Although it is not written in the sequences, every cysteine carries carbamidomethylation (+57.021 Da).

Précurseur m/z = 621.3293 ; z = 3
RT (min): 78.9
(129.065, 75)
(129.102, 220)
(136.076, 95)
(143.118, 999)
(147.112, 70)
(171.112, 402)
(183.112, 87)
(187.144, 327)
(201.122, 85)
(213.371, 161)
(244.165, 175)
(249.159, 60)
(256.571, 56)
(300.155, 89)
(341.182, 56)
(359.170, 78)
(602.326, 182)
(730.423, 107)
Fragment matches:
- y1+ +K, 147.112
- y2+ +P, 244.165
- y5+ +PFN, 602.326
- y6+ +K, 730.423
- b2+ +GL, 171.112
- b3+ +E, 300.155
- y1-H2O+, 129.102
- y3-NH3+, 341.182
- a2+, 143.118
- int(GA), 129.065
- int(PFN), 359.170
- immonium Y, 136.076
Assignment: GLEVGADDYIVKPFNPK
Assignment confidence: fairly confident, 90%
Chemical formula: C86H132N20O26; Theoretical neutral mass: 1860.9622 Da; Mass error: +2.1 ppm; Backbone bonds with an ion: 6 of 16; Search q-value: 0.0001; Neutral mass: 1860.966 Da

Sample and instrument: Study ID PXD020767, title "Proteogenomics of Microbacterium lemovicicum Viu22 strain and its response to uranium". Biological source: Microbacterium sp. LEw-1055. Proteins separated by SDS-PAGE, bands sliced and digested with trypsin; peptides analysed by nanoLC-MS/MS on a Q Exactive HF with a 180-min gradient. Recorded for this sample: strain: Viu22. The digest was prepared with trypsin. The mass spectrometer used for acquisition was Q Exactive HF.